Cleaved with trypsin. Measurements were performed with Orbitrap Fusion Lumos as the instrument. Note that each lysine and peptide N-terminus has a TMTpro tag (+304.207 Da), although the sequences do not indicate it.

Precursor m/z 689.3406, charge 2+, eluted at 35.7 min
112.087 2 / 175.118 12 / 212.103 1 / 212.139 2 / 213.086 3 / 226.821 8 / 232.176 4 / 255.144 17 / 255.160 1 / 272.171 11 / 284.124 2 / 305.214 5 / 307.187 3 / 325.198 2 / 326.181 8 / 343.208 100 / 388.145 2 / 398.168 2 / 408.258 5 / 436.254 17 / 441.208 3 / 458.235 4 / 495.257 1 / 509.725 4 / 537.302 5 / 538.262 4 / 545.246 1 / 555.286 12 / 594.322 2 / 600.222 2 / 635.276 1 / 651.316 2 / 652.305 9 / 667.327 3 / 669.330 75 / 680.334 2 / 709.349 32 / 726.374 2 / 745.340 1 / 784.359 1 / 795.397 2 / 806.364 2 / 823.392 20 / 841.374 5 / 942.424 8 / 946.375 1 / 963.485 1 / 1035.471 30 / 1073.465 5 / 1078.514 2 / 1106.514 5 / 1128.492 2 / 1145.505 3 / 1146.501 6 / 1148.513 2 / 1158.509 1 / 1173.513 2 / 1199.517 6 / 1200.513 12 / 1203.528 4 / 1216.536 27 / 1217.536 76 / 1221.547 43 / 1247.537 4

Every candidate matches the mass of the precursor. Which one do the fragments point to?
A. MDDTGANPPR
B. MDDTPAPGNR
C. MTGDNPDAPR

Answer: C (MTGDNPDAPR).

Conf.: 99%
What each peak is:
112.087  R-NH3 immonium
175.118  y(1)
212.103  internal-NP
213.086  internal-PD
255.144  y(2)-NH3
272.171  y(2)
284.124  internal-PDA
305.214  tag ion
325.198  y(3)-H2O
326.181  y(3)-NH3
343.208  y(3)
388.145  internal-TGDN
398.168  internal-NPDA
408.258  a(1)
436.254  b(1)
441.208  y(4)-NH3
458.235  y(4)
537.302  b(2)
538.262  y(5)-NH3
555.286  y(5)
594.322  b(3)
651.316  y(6)-H2O
652.305  y(6)-NH3
669.330  y(6)
680.334  parent-H2O^2
709.349  b(4)
784.359  y(7)
795.397  a(5)
806.364  b(5)-NH3
823.392  b(5)
841.374  y(8)
942.424  y(9)
1035.471  b(7)
1078.514  a(8)
1106.514  b(8)